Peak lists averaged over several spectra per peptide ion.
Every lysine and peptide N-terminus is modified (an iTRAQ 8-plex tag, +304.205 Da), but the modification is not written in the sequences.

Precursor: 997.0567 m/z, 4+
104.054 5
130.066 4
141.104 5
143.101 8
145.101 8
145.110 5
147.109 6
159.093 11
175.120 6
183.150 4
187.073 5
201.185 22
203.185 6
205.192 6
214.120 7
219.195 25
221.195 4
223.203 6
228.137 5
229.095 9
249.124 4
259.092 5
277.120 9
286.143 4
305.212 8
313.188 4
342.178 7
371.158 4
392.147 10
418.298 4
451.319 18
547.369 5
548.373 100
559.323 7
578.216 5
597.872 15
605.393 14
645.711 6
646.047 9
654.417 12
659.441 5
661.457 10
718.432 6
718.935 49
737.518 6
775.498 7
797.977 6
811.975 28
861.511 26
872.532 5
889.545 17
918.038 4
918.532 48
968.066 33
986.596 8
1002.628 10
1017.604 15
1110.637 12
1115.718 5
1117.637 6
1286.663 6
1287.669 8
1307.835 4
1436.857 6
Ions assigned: 159.093 W immonium; 187.073 internal GE; 214.120 internal VN; 228.137 internal IN; 229.095 internal NN; 249.124 internal EF-28; 277.120 internal EF; 286.143 internal VGE; 305.212 cleaved tag; 313.188 internal VNV; 342.178 internal INN; 392.147 internal FED; 451.319 y1; 548.373 y2; 597.872 b5^2; 654.417 b6^2; 661.457 y3; 718.935 b7^2; 737.518 b1; 775.498 y4; 811.975 b8^2; 861.511 b9^2; 889.545 y5; 918.532 b10^2; 968.066 b11^2; 1002.628 y6; 1017.604 b12^2; 1110.637 b14^2; 1115.718 y7; 1307.835 b6; 1436.857 b7
Rank 1: KSLEQIEWVNVVGEFEDSTALINNLPK, 0.99
Modified residues: only the fixed ones
Calculated mass: 3984.1976 Da
From protein: Transcriptional regulatory protein RcsB (rcsB, P0DMC7)
Organism: Escherichia coli

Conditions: The origin of the sample is Escherichia coli. Method used for fragmentation: HCD.